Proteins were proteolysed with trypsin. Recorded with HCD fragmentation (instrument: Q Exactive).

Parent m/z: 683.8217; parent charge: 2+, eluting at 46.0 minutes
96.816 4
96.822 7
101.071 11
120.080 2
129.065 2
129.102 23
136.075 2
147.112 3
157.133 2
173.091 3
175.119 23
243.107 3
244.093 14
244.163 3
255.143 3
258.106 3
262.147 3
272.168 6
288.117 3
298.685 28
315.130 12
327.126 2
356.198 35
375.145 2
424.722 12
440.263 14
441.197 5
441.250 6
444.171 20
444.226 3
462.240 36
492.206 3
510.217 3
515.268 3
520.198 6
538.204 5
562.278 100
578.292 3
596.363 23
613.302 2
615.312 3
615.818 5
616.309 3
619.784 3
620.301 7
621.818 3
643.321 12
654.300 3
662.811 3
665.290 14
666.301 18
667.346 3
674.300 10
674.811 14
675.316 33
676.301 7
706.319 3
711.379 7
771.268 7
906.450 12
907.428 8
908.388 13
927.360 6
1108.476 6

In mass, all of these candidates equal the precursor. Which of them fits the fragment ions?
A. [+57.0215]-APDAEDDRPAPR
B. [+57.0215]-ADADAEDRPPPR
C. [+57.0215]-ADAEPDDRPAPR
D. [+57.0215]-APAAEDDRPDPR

C fits best.

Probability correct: 85%
Peak annotations: 101.071 a1+ | 129.065 b1+ | 175.119 y1+ | 244.093 b2+ | 255.143 y2-NH3+ | 272.168 y2+ | 315.130 b3+ | 356.198 y6++ | 440.263 y4+ | 444.171 b4+ | 462.240 y8++ | 562.278 y10++ | 596.363 y5+ | 619.784 y11++ | 674.811 prec-H2O++ | 675.316 prec-NH3++ | 711.379 y6+ | 771.268 b7+ | 906.450 y8-NH3+